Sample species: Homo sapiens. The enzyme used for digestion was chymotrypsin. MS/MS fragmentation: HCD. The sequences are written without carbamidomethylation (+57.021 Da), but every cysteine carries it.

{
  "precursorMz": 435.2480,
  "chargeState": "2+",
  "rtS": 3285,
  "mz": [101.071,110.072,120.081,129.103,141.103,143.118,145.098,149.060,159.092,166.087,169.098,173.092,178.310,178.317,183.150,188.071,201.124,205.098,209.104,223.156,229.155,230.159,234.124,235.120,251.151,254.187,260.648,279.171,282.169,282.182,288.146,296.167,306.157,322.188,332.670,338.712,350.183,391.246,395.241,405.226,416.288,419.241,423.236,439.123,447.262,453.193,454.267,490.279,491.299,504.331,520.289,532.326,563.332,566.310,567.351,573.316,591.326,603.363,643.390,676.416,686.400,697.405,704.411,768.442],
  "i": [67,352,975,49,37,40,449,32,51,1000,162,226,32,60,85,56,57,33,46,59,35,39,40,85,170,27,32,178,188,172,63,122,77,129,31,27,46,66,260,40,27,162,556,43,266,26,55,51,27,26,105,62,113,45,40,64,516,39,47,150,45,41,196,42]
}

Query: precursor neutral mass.
868.481 Da, the result of (m/z minus 1.00728) times 2.

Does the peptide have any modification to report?
Negative.

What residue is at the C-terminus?
That is phenylalanine (F).

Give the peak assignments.
166.087 (y1 +F) | 279.171 (y2 +L) | 447.262 (y4 +PA) | 697.405 (y6 +LH) | 768.442 (y7 +A) | 173.092 (b2 +TA) | 423.236 (b4 +LH) | 520.289 (b5 +P) | 260.648 (b5^2) | 591.326 (b6 +A) | 296.167 (b6^2) | 704.411 (b7 +L) | 405.226 (b4-18) | 573.316 (b6-18) | 686.400 (b7-18) | 145.098 (a2) | 395.241 (a4) | 563.332 (a6) | 676.416 (a7) | 141.103 (internal PA-28) | 169.098 (internal PA) | 223.156 (internal LH-28) | 235.120 (internal HP) | 251.151 (internal LH) | 282.182 (internal PAL) | 306.157 (internal HPA) | 322.188 (internal ALH) | 419.241 (internal ALHP) | 110.072 (imm(H)) | 120.081 (imm(F))

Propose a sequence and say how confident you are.
TALHPALF (confidence 99%)

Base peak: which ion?
The annotation at m/z 166.087 is y1, which stands for the last residue (F), charge 1+.

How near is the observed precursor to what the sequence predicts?
Taking 435.2476 as the calculated m/z, the error equals +0.9 ppm.